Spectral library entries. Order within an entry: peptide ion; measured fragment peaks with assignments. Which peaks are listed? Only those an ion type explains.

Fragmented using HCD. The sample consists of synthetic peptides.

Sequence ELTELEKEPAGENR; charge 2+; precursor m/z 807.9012
102.054; 24 = a1
175.118; 44 = y1
203.102; 31 = internal TE-28
213.085; 45 = internal TE-18
215.139; 219 = a2
225.123; 59 = b2-18
231.097; 153 = internal TE
240.133; 78 = internal EK-18
243.133; 190 = b2
258.144; 25 = internal EK
289.161; 146 = y2
326.170; 182 = b3-18
344.182; 175 = b3
354.164; 40 = internal ELE-18
372.176; 48 = internal ELE
450.729; 41 = y8^2
455.212; 183 = b4-18
473.225; 199 = b4
475.224; 75 = y4
500.270; 27 = internal ELEK
546.265; 34 = y5
558.317; 55 = a5
568.294; 58 = b5-18
571.794; 72 = y10^2
586.308; 44 = b5
625.306; 28 = y6-18
626.289; 54 = y6-17
627.307; 41 = y11-18^2
636.319; 59 = y11^2
643.315; 999 = y6
678.330; 30 = y12-17^2
686.838; 191 = y12^2
697.341; 41 = b6-18
715.349; 56 = b6
743.383; 68 = y13^2
754.347; 68 = y7-18
772.358; 463 = y7
798.897; 337 = parent-18^2
883.430; 22 = y8-17
900.453; 498 = y8
954.478; 81 = b8-18
972.484; 133 = b8
1011.484; 51 = y9-18
1029.496; 447 = y9
1142.578; 272 = y10
1253.620; 31 = y11-18
1271.621; 112 = y11
Probability: 0.99